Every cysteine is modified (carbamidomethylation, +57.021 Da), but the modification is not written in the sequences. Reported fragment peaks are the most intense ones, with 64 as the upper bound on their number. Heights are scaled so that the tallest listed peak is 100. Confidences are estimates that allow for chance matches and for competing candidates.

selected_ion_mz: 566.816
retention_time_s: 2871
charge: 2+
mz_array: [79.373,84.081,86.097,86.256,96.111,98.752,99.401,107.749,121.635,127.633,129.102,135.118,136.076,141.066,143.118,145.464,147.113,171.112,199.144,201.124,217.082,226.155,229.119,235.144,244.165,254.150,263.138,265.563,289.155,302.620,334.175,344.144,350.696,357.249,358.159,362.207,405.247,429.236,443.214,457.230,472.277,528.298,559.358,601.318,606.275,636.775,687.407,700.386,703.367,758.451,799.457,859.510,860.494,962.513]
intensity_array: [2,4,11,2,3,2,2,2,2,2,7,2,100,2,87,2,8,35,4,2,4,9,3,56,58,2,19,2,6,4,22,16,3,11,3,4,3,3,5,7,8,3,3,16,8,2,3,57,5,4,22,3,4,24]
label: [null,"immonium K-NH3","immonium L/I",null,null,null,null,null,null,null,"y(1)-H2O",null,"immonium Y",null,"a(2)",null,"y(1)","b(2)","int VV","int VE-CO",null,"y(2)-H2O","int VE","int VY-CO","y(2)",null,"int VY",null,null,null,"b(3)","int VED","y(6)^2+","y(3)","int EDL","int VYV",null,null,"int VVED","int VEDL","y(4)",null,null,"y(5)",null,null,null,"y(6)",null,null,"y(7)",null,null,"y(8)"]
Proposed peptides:
1. AVYVVEDLPK [confident]
Formula: C53H85N11O16
Intensity explained: 88%
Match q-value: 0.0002
Organism: Aspergillus brasiliensis
Observed mass: 1131.617 Da

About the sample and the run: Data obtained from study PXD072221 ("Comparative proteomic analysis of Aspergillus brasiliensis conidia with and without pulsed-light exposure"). Sample source (organism): Aspergillus brasiliensis CBS 101740. Experimental condition: strain: CBS 101740; material: conidia; treatment: pulsed light; dose: 1.24 J/cm2. The peptides come from proteins digested with trypsin. For these measurements the instrument was Q Exactive HF.